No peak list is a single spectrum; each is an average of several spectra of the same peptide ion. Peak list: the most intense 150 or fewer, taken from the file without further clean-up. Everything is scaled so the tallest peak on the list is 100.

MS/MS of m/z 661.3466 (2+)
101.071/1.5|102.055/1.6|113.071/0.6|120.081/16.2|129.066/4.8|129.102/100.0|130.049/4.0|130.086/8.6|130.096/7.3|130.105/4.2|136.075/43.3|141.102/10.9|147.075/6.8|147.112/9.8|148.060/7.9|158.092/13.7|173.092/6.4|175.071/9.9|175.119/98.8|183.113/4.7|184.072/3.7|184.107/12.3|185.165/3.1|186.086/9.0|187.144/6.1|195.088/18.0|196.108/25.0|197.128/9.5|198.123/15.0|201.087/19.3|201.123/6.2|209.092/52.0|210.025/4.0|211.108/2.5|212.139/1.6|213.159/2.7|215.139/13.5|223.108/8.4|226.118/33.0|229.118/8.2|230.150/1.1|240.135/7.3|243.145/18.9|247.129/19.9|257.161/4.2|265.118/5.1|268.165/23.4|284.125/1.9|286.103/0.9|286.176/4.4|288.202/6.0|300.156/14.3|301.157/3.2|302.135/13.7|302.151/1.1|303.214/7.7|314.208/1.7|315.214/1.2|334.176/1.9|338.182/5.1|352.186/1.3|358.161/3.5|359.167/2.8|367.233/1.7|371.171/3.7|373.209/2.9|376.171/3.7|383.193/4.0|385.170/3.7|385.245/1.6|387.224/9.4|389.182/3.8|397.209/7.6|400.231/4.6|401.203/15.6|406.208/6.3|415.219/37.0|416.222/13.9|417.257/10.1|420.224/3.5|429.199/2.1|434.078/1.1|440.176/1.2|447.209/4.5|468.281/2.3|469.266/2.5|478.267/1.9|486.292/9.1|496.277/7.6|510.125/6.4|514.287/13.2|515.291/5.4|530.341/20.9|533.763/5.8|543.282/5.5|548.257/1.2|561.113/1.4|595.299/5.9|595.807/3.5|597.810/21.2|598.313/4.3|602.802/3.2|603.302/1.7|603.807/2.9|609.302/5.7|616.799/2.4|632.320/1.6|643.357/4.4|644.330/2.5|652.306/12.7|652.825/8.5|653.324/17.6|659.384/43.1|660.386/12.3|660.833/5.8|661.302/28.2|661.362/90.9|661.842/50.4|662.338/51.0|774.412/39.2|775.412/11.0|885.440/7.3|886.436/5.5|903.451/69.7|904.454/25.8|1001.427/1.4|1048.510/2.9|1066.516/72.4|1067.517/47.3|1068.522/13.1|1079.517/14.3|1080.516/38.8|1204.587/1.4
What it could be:
  VRYEDEINKR (99%)
Explained intensity: 33% | Protein: Keratin, type II cytoskeletal 75 (KRT75, O95678) | Location: 237-246 | Taxon: Homo sapiens
Peak identities: 175.119 y1 | 303.214 y2 | 417.257 y3 | 530.341 y4 | 659.384 y5 | 774.412 y6 | 903.451 y7 | 1066.516 y8 | 533.763 y8²⁺ | 158.092 y1-NH3 | 400.231 y3-NH3 | 885.440 y7-H2O | 1048.510 y8-H2O | 602.802 y9-H2O²⁺ | 358.161 int. DEI | 102.055 immonium E | 136.075 immonium Y | 603.302 y9-H2O²⁺ 13C | 660.386 y5 13C | 775.412 y6 13C | 886.436 y7-H2O 13C | 904.454 y7 13C | 1067.517 y8 13C | 1068.522 y8 13C2

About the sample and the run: organism=Homo sapiens. Tandem mass spectra were obtained by HCD.